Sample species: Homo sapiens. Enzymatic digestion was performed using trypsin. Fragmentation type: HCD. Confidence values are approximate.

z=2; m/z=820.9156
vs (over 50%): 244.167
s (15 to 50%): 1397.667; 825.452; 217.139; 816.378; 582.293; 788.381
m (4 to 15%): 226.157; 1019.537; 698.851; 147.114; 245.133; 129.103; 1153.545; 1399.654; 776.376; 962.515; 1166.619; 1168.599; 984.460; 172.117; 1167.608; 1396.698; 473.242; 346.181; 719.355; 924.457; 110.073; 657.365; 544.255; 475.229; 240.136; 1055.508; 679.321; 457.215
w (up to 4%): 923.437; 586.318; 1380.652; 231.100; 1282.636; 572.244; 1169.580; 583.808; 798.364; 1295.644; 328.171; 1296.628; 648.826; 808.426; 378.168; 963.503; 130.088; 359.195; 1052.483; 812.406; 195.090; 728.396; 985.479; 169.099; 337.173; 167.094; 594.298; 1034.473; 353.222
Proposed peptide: MITEFGHPAAINDPK
Estimated probability: 99%
Next best: none
Modified residues: none
Elemental formula: C73H113N19O22S
Explained intensity: 86%
Source protein: WD repeat-containing protein WRAP73 (WRAP73, Q9P2S5)
Peak labels: 110.073: imm H | 129.103: y1-H2O | 130.088: y1-NH3 | 147.114: y1 | 167.094: internal-GH-CO | 169.099: internal-PA | 195.090: internal-GH | 217.139: a2 | 226.157: y2-H2O | 231.100: internal-TE | 240.136: internal-PAA | 244.167: y2 | 245.133: b2 | 328.171: b3-H2O | 346.181: b3 | 353.222: internal-PAAI | 359.195: y3 | 378.168: internal-TEF | 457.215: b8++ | 473.242: y4 | 475.229: b4 | 582.293: internal-PAAIND | 583.808: y11++ | 586.318: y5 | 657.365: y6 | 679.321: b6 | 698.851: y13++ | 728.396: y7 | 788.381: a7 | 798.364: b7-H2O | 808.426: y8-NH3 | 812.406: prec-NH3++ | 816.378: b7 | 825.452: y8 | 962.515: y9 | 984.460: b9 | 1019.537: y10 | 1055.508: b10 | 1166.619: y11 | 1168.599: b11 | 1282.636: b12 | 1295.644: y12 | 1380.652: b13-NH3 | 1396.698: y13 | 1397.667: b13